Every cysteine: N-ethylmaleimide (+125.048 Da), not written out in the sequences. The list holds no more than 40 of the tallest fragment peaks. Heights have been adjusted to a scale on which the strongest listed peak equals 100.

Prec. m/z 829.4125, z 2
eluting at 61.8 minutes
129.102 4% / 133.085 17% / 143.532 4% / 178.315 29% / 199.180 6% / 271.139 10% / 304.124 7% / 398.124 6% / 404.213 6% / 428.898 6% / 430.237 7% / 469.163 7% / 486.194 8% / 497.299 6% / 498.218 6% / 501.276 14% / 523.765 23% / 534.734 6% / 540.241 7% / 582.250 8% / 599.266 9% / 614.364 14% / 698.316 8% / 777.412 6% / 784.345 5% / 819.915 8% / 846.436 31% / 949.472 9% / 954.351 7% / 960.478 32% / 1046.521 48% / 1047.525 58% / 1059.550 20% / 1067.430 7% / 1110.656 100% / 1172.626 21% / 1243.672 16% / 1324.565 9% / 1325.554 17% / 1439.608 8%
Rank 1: DGNQALVNPMTIEQK (90%)
Elemental formula: C69H116N20O25S
Calculated monoisotopic mass: 1656.8141 Da
Precursor error: -2.2 ppm
Explained intensity: 25%
Neutral mass: 1656.810 Da
Order not shown by the fragments: D1-Q4, P9-I12, E13-K15
Fragment assignments:
129.102 4% "y1-18" / 133.085 17% "none" / 143.532 4% "none" / 178.315 29% "none" / 199.180 6% "none" / 271.139 10% "none" / 304.124 7% "none" / 398.124 6% "none" / 404.213 6% "y3" / 428.898 6% "none" / 430.237 7% "none" / 469.163 7% "b5-17" / 486.194 8% "b5" / 497.299 6% "none" / 498.218 6% "none" / 501.276 14% "none" / 523.765 23% "none" / 534.734 6% "none" / 540.241 7% "none" / 582.250 8% "b6-17" / 599.266 9% "none" / 614.364 14% "none" / 698.316 8% "none" / 777.412 6% "none" / 784.345 5% "none" / 819.915 8% "none" / 846.436 31% "y7" / 949.472 9% "none" / 954.351 7% "none" / 960.478 32% "y8" / 1046.521 48% "none" / 1047.525 58% "none" / 1059.550 20% "y9" / 1067.430 7% "none" / 1110.656 100% "none" / 1172.626 21% "y10" / 1243.672 16% "y11" / 1324.565 9% "none" / 1325.554 17% "none" / 1439.608 8% "none"

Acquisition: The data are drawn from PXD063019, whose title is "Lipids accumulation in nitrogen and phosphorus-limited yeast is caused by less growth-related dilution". Species in the dataset: Yarrowia lipolytica and Rhodotorula toruloides. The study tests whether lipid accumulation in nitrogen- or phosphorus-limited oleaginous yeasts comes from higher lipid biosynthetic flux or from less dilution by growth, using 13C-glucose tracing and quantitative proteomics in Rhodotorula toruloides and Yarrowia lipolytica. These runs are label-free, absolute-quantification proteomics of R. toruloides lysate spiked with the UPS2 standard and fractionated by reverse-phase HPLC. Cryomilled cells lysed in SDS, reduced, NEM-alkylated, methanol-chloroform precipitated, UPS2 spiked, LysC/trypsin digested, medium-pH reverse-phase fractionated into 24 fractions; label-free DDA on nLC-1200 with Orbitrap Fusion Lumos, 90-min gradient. Recorded for this sample: strain: IFO0880; material: cells; method: label-free data-dependent acquisition, Orbitrap Fusion Lumos. Proteins were subjected to digestion with trypsin. Ion dissociation was performed by HCD.